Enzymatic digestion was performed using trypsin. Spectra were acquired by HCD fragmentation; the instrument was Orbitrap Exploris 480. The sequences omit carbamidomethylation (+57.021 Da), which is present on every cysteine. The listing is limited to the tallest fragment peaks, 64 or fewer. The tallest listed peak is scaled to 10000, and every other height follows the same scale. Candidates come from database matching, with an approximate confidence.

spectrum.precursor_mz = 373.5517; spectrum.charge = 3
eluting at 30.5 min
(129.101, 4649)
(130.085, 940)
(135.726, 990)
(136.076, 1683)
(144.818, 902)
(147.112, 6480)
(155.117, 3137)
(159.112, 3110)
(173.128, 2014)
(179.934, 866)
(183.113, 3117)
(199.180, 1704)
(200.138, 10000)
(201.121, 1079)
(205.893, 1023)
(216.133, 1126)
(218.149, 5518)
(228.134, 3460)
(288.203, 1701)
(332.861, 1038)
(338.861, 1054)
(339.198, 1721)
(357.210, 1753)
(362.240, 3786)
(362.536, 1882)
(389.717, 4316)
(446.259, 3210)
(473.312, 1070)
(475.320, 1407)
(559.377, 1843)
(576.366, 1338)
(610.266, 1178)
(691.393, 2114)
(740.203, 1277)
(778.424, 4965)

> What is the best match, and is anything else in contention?
NILSDTLSKK [99%]

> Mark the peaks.
129.101 y1-H2O, 130.085 y1-NH3, 147.112 y1, 173.128 internal-LS-CO, 183.113 internal-LS-H2O, 200.138 a2, 201.121 internal-LS, 216.133 internal-SK, 228.134 b2, 362.240 y3, 389.717 y7²⁺, 446.259 y8²⁺, 475.320 y4, 576.366 y5, 691.393 y6, 778.424 y7

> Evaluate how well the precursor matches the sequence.
Computed m/z 373.5520, giving -0.9 ppm error.

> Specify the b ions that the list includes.
b2.

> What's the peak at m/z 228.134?
The m/z 228.134 peak is b2, meaning the first 2 residues (NI), charge 1+.

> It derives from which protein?
PB1 domain-containing protein (hpo-35, Q93726), residues 269 to 278.